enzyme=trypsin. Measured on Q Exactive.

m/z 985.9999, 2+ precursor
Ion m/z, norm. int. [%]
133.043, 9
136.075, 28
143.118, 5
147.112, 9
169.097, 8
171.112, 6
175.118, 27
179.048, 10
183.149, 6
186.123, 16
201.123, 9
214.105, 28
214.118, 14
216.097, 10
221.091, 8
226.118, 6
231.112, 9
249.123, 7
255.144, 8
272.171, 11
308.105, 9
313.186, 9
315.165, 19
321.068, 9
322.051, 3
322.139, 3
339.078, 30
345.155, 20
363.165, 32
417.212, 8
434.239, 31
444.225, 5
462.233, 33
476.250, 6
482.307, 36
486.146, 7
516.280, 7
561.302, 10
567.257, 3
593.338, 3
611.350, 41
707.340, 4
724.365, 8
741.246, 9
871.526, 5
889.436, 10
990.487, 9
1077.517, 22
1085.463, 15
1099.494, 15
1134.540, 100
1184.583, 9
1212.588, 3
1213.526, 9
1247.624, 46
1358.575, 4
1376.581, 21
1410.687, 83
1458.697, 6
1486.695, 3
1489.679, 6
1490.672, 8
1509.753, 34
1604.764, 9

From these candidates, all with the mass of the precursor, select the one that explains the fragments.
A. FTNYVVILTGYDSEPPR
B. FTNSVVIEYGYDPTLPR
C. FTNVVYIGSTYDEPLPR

The answer is FTNVVYIGSTYDEPLPR, option C.

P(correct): 99%
Explained peaks: Imm-Y 136.075, internal-IG-CO 143.118, internal-IG 171.112, y(1) 175.118, internal-NV-CO 186.123, internal-NV 214.118, internal-TN 216.097, b(2)-H2O 231.112, b(2) 249.123, y(2)-NH3 255.144, y(2) 272.171, internal-NVV 313.186, internal-TNV 315.165, b(3)-H2O 345.155, b(3) 363.165, a(4) 434.239, b(4)-H2O 444.225, b(4) 462.233, internal-NVVY 476.250, y(4) 482.307, b(5) 561.302, y(5)-H2O 593.338, y(5) 611.350, b(6)-NH3 707.340, b(6) 724.365, y(7) 889.436, y(8) 990.487, y(9) 1077.517, y(10) 1134.540, y(11) 1247.624, y(12) 1410.687, b(13) 1489.679, b(13) iso1 1490.672, y(13) 1509.753